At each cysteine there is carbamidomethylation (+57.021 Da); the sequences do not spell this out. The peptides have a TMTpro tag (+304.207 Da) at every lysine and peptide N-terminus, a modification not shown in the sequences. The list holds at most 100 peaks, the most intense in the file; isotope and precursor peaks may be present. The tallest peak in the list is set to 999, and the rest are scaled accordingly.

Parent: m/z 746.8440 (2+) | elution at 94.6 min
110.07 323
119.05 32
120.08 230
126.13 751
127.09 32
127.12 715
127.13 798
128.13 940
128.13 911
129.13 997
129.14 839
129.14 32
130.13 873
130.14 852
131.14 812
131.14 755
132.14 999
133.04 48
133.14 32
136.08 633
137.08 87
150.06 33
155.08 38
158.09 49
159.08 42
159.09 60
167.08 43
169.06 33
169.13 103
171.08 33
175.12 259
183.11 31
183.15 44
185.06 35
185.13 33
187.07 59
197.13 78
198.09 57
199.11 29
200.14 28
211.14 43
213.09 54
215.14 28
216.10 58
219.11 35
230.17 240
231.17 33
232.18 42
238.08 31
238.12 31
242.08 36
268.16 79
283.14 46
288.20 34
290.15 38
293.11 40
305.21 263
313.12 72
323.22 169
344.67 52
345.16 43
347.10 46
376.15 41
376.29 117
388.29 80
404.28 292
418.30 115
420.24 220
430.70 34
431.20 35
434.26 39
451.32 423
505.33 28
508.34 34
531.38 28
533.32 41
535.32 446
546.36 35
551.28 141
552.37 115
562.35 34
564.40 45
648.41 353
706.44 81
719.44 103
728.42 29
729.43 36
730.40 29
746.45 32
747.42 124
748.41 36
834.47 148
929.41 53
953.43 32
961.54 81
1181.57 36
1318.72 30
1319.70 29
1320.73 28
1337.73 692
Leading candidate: VMIADCGEYM
Match confidence: near certain
PTMs: only the fixed ones | Monoisotopic mass: 1491.6732 Da | Mass error: +0.1 ppm | Share of listed intensity explained: 70% | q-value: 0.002 | Protein's organism: Mus musculus | Precursor neutral mass: 1491.673 Da | Residues the ladder does not order: C6-E8
Peak annotations: 132.14 reporter | 129.13 reporter | 128.13 reporter | 128.13 reporter | 130.13 reporter | 130.14 reporter | 129.14 reporter | 131.14 reporter | 127.13 reporter | 131.14 reporter | 126.13 reporter | 127.12 reporter | 136.08 immonium Y | 535.32 b2 | 648.41 b3 | 404.28 b1 | 305.21 cleaved tag | 834.47 b5 | 376.29 a1 | 719.44 b4 | 137.08 immonium Y 13C | 313.12 y2 | 133.04 immonium C(cam) | 347.10 int ADC | 150.06 y1 | 133.14 reporter | 129.14 reporter

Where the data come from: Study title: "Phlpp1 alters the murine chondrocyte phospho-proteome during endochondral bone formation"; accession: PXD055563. The origin of the sample is Mus musculus. Conditions of this sample: material: chondrocytes; extract: total protein (unenriched); fraction: 11. The enzyme used for digestion was trypsin. Instrument = Orbitrap Fusion Lumos.